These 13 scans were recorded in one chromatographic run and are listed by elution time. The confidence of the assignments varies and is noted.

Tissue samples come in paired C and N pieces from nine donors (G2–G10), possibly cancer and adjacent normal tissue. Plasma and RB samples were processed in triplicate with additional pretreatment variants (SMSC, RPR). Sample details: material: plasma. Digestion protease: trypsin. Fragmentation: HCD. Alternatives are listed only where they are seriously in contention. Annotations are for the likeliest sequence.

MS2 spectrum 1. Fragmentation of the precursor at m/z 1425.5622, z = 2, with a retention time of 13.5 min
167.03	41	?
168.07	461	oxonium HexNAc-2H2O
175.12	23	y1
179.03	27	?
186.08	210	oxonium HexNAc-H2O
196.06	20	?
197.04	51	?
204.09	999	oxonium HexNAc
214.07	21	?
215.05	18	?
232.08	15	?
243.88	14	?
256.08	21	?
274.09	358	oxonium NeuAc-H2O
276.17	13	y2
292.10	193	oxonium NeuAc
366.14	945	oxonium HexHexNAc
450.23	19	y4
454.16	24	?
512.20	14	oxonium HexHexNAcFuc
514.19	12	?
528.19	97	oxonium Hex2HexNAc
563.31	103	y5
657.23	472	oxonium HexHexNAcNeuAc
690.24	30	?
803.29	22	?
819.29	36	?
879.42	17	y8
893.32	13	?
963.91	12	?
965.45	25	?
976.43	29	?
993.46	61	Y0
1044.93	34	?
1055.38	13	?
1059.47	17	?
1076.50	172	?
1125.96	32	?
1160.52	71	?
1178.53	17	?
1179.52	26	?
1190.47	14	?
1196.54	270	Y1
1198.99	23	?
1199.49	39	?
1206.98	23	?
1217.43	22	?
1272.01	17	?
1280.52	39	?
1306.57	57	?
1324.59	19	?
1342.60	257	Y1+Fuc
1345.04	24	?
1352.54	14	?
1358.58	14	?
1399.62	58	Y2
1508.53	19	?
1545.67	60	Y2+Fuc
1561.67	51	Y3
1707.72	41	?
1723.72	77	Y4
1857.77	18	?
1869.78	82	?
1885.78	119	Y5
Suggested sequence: N(HexNAc3Hex5Fuc1NeuAc1)NSDISSTR (highly likely)
Modified residues: an N-glycan of composition HexNAc3Hex5Fuc1NeuAc1 on N1 | Error: +0.7 ppm | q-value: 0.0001

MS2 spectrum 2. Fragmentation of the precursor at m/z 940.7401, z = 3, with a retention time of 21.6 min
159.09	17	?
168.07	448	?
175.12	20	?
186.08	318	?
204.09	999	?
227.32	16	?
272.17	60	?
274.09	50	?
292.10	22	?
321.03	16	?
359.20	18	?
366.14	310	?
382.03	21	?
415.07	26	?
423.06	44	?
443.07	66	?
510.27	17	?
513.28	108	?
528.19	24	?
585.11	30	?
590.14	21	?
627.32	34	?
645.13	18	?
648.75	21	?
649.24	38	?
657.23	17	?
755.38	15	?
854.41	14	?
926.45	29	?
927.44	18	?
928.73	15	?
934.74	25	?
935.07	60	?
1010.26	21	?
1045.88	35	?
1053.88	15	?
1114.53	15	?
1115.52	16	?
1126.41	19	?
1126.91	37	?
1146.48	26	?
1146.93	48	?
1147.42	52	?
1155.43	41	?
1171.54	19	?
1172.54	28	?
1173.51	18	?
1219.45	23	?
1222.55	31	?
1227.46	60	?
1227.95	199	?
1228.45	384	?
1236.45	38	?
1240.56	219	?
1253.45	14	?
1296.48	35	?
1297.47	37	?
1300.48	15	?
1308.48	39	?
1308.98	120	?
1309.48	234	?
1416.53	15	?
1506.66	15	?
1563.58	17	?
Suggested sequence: unknown

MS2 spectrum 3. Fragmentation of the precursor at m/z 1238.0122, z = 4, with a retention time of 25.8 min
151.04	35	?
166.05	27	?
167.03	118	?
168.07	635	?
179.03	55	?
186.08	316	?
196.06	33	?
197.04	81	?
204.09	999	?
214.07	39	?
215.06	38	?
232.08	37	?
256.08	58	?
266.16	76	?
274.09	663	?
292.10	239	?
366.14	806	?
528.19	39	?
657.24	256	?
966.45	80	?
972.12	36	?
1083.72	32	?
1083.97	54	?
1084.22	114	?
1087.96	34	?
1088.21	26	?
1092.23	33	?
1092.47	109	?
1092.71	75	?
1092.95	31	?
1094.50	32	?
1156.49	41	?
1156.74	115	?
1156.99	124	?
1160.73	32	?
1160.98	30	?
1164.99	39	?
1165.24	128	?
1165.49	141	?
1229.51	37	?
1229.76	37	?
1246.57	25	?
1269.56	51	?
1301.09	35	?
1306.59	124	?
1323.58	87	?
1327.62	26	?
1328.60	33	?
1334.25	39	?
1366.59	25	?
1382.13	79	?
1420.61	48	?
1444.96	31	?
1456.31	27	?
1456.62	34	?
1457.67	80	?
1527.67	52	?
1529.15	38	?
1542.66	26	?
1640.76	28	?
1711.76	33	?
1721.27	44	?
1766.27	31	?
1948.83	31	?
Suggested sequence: not identified

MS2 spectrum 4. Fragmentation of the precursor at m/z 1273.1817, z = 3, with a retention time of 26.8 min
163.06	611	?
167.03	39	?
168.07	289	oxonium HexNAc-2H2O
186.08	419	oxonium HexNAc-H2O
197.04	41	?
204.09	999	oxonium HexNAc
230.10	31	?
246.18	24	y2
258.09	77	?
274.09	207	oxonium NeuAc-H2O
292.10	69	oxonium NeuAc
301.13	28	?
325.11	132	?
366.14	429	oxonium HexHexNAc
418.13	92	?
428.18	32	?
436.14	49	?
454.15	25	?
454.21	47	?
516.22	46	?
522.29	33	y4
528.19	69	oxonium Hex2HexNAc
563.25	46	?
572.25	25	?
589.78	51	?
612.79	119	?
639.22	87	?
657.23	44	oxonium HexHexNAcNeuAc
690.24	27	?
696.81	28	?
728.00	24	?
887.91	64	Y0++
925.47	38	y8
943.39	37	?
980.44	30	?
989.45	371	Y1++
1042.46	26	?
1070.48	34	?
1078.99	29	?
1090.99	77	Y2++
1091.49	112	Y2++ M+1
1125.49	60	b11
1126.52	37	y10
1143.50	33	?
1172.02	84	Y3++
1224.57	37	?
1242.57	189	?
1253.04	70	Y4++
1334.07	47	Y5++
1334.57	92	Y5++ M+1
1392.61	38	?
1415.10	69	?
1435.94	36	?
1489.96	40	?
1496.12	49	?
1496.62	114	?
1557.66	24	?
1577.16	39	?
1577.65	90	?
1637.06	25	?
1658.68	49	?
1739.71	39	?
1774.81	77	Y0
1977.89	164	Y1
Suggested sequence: FSDGLESN(HexNAc4Hex4NeuAc2)SSTQFEVK (highly likely)
Modified residues: an N-glycan of composition HexNAc4Hex4NeuAc2 on N8 | Error: -0.5 ppm | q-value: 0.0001

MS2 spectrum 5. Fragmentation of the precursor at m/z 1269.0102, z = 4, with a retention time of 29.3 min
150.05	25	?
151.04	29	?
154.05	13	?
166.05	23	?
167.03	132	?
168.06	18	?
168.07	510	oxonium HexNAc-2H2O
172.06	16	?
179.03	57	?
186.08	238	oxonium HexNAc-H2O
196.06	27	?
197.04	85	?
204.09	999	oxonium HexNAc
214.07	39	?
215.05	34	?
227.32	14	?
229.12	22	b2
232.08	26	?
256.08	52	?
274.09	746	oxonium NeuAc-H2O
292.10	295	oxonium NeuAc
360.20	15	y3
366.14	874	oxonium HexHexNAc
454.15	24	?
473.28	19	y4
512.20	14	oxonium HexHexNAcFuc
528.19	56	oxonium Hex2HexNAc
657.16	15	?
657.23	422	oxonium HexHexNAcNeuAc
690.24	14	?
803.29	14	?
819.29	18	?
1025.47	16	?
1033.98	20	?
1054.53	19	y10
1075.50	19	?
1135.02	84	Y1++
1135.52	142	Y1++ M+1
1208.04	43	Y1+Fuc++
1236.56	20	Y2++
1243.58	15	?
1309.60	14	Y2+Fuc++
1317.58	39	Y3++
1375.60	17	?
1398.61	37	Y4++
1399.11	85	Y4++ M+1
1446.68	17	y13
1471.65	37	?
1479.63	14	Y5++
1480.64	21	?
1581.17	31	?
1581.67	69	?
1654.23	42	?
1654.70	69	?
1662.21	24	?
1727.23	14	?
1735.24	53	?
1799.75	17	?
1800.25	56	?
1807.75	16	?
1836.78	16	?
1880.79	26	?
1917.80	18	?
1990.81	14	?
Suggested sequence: DIVEYYNDSNGSHVLQGR + an N-glycan of composition HexNAc5Hex6Fuc1NeuAc3 (+3007.058 Da) (site open) (highly likely)

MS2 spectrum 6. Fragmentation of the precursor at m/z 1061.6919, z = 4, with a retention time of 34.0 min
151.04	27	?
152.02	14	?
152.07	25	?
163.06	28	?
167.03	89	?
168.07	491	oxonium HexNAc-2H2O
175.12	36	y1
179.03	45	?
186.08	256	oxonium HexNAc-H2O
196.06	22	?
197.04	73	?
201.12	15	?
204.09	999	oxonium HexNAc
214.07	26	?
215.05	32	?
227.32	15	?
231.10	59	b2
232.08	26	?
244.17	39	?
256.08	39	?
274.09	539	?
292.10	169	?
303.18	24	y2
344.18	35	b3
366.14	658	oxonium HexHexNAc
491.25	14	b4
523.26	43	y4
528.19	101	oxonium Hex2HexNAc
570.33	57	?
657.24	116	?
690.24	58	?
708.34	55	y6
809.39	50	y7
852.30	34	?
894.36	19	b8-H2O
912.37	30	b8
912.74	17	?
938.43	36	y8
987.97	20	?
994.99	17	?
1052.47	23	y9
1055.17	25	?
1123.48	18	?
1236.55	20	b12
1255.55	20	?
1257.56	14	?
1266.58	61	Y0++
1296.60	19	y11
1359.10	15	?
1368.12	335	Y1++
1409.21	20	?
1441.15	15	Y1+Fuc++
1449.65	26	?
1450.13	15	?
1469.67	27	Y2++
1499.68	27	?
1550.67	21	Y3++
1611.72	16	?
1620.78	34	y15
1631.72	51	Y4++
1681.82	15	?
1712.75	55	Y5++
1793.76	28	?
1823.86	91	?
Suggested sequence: TELFSSSC(cam)PGGIMLNETGQGYQR, glycosylated (about 1712 Da of glycan, composition uncertain) (highly likely)

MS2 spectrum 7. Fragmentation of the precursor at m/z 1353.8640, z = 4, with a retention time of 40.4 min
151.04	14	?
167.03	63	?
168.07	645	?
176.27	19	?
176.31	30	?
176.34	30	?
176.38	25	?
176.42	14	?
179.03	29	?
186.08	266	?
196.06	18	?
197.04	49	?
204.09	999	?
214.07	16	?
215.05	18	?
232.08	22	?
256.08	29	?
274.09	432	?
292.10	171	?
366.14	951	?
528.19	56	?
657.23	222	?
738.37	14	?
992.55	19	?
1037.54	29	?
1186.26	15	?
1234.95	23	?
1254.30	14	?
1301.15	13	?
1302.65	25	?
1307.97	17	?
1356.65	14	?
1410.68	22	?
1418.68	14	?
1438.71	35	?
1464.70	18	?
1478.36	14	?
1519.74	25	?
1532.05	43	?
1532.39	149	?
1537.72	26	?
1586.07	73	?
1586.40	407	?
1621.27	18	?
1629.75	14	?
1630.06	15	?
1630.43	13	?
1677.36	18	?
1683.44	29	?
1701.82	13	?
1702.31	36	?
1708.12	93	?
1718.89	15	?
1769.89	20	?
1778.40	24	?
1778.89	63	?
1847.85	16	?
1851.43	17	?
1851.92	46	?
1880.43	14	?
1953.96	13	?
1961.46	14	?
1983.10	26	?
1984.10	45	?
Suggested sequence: no confident match

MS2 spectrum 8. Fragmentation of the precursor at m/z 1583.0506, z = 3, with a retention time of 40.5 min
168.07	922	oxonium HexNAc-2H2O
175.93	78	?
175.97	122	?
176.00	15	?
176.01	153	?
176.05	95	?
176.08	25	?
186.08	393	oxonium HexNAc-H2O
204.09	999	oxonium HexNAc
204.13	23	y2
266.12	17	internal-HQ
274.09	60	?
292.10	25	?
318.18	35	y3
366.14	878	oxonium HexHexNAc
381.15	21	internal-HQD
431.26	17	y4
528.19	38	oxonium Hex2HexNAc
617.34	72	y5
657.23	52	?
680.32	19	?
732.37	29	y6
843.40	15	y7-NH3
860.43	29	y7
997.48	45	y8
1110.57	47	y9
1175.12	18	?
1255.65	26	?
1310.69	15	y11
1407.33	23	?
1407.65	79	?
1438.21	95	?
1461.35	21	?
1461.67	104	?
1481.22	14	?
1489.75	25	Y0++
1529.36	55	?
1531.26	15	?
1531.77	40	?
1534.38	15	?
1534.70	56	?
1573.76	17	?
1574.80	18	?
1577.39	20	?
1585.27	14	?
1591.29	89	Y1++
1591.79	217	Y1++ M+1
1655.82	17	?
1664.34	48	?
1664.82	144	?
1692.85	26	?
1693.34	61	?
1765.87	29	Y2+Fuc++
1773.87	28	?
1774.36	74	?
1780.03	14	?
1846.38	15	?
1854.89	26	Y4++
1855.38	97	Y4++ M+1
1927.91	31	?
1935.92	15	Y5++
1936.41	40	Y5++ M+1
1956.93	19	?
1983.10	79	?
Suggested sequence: EEQYN(HexNAc4Hex5Fuc1)STYRVVSVLTVLHQDWLNGK (highly likely)
Modified residues: an N-glycan of composition HexNAc4Hex5Fuc1 on N5 | Error: -0.6 ppm | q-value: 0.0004

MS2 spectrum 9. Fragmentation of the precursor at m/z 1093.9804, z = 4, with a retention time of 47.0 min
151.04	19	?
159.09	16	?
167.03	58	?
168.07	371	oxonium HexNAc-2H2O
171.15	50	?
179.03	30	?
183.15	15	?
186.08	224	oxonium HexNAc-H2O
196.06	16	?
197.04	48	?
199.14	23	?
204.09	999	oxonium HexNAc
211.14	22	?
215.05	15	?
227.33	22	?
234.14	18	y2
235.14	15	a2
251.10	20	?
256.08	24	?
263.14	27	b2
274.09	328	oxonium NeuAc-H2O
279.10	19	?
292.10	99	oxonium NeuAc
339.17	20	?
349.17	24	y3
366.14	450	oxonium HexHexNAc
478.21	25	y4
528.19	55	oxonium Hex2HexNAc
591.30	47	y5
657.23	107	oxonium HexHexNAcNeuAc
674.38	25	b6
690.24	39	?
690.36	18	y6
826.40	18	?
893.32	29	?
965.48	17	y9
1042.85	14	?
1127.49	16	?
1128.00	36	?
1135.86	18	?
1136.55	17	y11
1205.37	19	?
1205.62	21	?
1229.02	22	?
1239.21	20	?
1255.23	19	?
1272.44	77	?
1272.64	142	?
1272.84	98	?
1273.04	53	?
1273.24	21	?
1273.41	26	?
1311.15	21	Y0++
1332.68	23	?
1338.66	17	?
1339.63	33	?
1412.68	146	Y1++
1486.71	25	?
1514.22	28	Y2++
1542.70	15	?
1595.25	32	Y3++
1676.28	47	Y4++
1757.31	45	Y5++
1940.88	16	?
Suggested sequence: VYLQGLIDC(cam)YLFGNSSTVLEDSK with an N-glycan of about 1752 Da, composition not settled (highly likely)

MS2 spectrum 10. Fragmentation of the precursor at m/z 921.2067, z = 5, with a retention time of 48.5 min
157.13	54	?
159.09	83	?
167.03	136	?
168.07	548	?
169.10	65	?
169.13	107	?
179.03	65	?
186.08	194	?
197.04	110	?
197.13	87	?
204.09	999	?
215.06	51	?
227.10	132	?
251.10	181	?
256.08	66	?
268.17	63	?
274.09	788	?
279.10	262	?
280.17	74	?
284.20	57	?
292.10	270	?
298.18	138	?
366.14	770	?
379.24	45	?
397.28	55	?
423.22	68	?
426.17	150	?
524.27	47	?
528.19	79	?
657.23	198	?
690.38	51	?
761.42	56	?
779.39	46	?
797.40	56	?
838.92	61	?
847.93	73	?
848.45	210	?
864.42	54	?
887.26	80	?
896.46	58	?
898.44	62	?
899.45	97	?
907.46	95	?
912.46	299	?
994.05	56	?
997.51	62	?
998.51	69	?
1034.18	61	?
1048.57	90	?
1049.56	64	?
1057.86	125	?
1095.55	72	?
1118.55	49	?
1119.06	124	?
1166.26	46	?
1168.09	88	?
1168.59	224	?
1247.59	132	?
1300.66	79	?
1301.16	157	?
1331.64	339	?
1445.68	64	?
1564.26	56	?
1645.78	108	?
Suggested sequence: unidentified

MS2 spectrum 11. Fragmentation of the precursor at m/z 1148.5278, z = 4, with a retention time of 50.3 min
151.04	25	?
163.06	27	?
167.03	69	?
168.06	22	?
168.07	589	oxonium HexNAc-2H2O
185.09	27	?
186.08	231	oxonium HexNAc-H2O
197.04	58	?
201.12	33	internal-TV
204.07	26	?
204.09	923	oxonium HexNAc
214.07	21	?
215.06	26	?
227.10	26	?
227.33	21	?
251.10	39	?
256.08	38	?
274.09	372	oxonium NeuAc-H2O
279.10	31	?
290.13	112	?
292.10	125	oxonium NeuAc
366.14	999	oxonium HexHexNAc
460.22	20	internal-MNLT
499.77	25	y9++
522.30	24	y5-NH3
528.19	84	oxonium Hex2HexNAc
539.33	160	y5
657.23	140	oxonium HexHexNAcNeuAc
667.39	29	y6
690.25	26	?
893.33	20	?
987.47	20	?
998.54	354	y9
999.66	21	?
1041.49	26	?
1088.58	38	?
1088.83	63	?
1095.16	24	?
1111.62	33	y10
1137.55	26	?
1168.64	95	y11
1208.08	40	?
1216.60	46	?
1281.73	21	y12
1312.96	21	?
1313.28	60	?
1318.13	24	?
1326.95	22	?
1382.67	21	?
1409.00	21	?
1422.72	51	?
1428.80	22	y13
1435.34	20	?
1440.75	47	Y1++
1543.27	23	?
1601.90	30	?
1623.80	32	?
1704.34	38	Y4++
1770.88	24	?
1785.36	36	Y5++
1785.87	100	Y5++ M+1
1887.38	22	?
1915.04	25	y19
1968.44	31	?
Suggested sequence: GMN(HexNAc4Hex5NeuAc1)LTVFGGTVTAFLGIPYAQPPLGR (highly likely)
Modified residues: an N-glycan of composition HexNAc4Hex5NeuAc1 on N3 | Error: -1.0 ppm | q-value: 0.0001

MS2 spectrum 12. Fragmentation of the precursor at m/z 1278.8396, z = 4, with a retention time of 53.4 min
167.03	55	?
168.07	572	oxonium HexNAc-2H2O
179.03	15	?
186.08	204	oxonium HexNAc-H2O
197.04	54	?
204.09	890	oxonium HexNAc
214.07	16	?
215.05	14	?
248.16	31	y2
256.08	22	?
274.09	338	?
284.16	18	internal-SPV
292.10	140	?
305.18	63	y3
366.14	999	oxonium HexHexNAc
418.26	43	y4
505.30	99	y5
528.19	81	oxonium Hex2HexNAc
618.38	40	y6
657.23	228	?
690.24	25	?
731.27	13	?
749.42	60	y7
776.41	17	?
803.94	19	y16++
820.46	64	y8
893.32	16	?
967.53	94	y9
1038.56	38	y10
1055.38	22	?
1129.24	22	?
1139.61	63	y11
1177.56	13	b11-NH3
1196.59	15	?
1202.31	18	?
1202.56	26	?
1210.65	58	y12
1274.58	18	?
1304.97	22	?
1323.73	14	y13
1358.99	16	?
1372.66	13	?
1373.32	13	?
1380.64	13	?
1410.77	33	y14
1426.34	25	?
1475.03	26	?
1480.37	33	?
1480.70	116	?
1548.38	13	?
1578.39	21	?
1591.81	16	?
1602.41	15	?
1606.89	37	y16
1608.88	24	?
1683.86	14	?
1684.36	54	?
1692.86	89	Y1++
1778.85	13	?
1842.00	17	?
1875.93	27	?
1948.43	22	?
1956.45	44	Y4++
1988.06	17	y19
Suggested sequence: QLAHQSNSTNIFFSPVSIATAFAMLSLGTK carrying about 1931 Da of N-glycan of unsettled composition (highly likely)

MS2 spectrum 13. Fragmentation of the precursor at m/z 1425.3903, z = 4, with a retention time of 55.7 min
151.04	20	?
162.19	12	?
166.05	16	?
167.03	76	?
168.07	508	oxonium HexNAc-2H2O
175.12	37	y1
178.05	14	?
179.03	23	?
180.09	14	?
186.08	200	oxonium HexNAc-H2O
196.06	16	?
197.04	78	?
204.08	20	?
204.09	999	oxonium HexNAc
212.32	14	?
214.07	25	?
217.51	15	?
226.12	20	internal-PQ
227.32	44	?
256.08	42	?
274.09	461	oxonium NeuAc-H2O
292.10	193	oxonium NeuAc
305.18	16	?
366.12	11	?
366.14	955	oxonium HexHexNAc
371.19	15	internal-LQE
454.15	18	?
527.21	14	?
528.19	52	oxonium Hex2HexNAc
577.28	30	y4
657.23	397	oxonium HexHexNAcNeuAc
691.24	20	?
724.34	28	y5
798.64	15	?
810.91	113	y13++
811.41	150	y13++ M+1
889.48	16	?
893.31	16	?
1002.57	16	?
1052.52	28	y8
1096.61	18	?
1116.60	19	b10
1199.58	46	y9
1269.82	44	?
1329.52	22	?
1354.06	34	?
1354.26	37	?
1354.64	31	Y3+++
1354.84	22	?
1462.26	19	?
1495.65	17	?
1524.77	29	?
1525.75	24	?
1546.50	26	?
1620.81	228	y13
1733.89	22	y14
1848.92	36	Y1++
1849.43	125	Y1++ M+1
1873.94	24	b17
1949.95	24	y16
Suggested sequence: LGSLQELFLDSNN(HexNAc4Hex5NeuAc2)ISELPPQVFSQLFC(cam)LER (highly likely)
Modified residues: an N-glycan of composition HexNAc4Hex5NeuAc2 on N13 and carbamidomethylation on C27 | Error: -0.0 ppm | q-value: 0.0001